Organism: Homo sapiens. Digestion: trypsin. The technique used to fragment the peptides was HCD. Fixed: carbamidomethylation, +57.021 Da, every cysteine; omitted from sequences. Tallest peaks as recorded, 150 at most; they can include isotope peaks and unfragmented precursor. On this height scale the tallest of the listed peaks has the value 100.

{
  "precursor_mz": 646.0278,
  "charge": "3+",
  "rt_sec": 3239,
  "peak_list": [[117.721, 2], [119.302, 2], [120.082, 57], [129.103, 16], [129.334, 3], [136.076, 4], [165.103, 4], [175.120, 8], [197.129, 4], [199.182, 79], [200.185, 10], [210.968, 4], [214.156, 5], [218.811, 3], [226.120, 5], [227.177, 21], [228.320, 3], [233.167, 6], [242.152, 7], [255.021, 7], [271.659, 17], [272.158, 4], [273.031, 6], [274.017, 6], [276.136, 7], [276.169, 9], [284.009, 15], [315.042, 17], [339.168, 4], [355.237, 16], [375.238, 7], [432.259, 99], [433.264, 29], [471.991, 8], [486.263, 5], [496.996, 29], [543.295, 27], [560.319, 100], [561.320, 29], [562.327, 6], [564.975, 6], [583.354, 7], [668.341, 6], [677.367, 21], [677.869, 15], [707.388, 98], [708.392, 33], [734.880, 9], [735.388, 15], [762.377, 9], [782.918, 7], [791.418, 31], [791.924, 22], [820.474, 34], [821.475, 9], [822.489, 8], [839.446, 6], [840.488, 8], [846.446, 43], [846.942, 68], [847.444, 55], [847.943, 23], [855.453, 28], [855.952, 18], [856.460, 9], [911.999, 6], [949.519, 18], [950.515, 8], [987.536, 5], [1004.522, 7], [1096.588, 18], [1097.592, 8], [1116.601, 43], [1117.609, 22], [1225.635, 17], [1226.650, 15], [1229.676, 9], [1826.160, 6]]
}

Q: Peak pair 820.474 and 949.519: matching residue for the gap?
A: The residue mass of glutamine (Q) with deamidation is 129.043, which matches the gap of 129.045.

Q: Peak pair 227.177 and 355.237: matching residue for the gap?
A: Observed difference: 128.060. Matching residue: glutamine (Q). Residue mass: 128.059.

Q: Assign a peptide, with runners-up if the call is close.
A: LLQLDKEFQ[Deamidated]LFQGVTR - 99%

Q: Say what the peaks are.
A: imm F (120.082) | y1 (175.120) | a2 (199.182) | a2 isotope (200.185) | LQ-CO internal (214.156) | b2 (227.177) | LQ internal (242.152) | y5-H2O++ (271.659) | y5-H2O++ isotope (272.158) | FQ internal (276.136) | y2 (276.169) | b3 (355.237) | y3 (375.238) | y4 (432.259) | y4 isotope (433.264) | LDKE internal (486.263) | y5-NH3 (543.295) | y5 (560.319) | y5 isotope (561.320) | y5 2nd isotope (562.327) | b5 (583.354) | y11++ (677.367) | y11++ isotope (677.869) | y6 (707.388) | y6 isotope (708.392) | y12++ (734.880) | y12++ isotope (735.388) | y13++ (791.418) | y13++ isotope (791.924) | y7 (820.474) | y7 isotope (821.475) | b7 (840.488) | y14-H2O++ (846.446) | y14-NH3++ (846.942) | y14-NH3++ isotope (847.444) | y14-NH3++ 2nd isotope (847.943) | y14++ (855.453) | y14++ isotope (855.952) | y14++ 2nd isotope (856.460) | y15++ (911.999) | y8 (949.519) | y8 isotope (950.515) | y9 (1096.588) | y9 isotope (1097.592) | b9 (1116.601) | b9 isotope (1117.609) | y10 (1225.635) | y10 isotope (1226.650) | b10 (1229.676)